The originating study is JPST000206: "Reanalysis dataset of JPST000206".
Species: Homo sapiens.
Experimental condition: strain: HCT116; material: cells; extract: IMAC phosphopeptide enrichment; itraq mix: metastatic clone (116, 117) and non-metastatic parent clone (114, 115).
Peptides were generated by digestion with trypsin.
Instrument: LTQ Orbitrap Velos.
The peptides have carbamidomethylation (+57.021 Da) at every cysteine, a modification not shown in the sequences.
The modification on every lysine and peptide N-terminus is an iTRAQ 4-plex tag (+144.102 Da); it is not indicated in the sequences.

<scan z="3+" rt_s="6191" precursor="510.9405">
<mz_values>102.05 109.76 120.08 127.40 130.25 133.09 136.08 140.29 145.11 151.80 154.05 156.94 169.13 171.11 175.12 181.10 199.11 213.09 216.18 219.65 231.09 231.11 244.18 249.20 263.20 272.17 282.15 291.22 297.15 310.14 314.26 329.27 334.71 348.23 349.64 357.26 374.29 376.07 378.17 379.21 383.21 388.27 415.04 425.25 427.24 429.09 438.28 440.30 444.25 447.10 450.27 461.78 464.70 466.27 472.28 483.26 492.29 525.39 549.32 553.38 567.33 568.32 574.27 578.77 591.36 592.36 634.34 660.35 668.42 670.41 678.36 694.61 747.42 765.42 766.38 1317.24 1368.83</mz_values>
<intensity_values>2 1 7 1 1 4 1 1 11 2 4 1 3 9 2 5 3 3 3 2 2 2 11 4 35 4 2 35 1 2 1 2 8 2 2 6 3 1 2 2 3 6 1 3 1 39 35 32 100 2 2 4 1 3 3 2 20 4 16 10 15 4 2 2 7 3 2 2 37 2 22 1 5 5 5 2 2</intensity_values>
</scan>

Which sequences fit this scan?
{"VLT[+79.9663]IDPTEFK": "high"}

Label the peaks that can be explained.
- 291.22: y1
- 438.28: y2
- 219.65: y2^2
- 567.33: y3
- 765.42: y5
- 383.21: y5^2
- 244.18: b1
- 357.26: b2
- 766.38: b5
- 549.32: y3-H2O
- 747.42: y5-H2O
- 578.77: y8-H2O^2
- 440.30: b3-H3PO4
- 553.38: b4-H3PO4
- 668.42: b5-H3PO4
- 216.18: a1
- 329.27: a2
- 378.17: internal TEF
- 102.05: imm(E)
- 120.08: imm(F)
- 145.11: cleaved tag
- 568.32: y3 M+1

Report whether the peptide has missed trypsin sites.
No site was missed.

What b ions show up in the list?
b1, b2 and b5.